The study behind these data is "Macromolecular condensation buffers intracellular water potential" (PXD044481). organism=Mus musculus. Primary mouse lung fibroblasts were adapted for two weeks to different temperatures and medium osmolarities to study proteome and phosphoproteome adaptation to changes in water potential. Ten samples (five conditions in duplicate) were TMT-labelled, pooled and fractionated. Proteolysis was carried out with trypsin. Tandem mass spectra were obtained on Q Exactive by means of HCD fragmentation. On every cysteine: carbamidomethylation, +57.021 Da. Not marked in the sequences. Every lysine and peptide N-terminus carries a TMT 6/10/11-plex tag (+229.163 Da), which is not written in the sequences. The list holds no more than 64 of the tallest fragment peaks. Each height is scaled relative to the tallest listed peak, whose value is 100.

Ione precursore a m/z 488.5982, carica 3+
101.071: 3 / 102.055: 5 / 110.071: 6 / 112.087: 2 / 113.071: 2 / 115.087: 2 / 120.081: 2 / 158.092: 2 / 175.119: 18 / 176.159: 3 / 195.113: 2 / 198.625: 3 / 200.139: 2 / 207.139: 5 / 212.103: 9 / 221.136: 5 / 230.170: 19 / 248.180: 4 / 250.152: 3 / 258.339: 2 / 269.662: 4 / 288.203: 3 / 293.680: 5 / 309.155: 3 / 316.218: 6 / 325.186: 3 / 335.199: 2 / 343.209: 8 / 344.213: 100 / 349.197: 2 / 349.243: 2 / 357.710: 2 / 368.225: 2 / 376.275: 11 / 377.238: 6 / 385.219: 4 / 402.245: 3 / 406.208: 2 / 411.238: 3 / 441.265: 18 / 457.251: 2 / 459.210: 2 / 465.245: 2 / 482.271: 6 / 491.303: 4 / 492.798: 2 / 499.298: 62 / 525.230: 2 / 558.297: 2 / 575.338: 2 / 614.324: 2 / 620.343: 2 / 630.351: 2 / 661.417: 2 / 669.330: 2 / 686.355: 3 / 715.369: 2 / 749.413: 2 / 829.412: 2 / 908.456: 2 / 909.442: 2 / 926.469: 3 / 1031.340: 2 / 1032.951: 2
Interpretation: NPPPNTDPNLR
Match probability: 0.99
Runners-up: none
Calculated monoisotopic mass: 1462.7731 Da
Precursor mass error: -0.2 ppm
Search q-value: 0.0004
Protein: Far upstream element (FUSE) binding protein 3 (Fubp3, Q3TIX6)
Organism: Mus musculus
Precursor neutral mass: 1462.773 Da
Stretches of unproven order: none
Interpreted peaks: 112.087 is immonium R-NH3, 158.092 is y1-NH3, 175.119 is y1, 195.113 is internal-PP, 212.103 is internal-PN, 230.170 is intact tag, 250.152 is y4++, 288.203 is y2, 309.155 is internal-PPN, 316.218 is a1, 325.186 is internal-PNL, 344.213 is b1, 385.219 is y3-NH3, 402.245 is y3, 406.208 is y7-H2O++, 441.265 is b2, 482.271 is y4-NH3, 499.298 is y4, 525.230 is internal-PPNTD, 614.324 is y5, 715.369 is y6, 749.413 is b5, 829.412 is y7, 908.456 is y8-H2O, 909.442 is y8-NH3, 926.469 is y8